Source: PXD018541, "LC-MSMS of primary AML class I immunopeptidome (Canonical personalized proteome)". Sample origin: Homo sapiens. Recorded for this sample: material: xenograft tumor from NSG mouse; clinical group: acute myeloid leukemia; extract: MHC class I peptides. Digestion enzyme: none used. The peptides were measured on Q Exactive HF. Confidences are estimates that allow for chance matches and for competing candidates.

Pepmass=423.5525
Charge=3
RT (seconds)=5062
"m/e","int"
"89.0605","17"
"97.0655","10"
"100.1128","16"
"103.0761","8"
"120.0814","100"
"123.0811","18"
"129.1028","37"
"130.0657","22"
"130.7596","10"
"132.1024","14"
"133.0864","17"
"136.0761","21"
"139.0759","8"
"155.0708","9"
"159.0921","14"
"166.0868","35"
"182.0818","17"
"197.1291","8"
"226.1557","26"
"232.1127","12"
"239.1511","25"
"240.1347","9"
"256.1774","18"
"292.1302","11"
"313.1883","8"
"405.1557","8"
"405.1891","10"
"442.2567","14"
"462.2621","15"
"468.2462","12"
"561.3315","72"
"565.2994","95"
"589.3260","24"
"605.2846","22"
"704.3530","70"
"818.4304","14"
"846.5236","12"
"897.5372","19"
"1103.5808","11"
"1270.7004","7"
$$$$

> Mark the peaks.
166.0868 is y1 +F, 468.2462 is y4 +KSS, 565.2994 is y5 +P, 256.1774 is b2 +VR, 442.2567 is b3 +W, 589.3260 is b4 +F, 704.3530 is b5 +D, 239.1511 is b2-NH3, 561.3315 is a4, 226.1557 is int PK, 313.1883 is int PKS, 605.2846 is int RWFD, 120.0814 is immonium F, 159.0921 is immonium W

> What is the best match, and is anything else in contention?
1. VRWFDPKSSF - very high

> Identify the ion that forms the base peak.
At m/z 120.0814: immonium F, corresponding to the immonium ion of phenylalanine.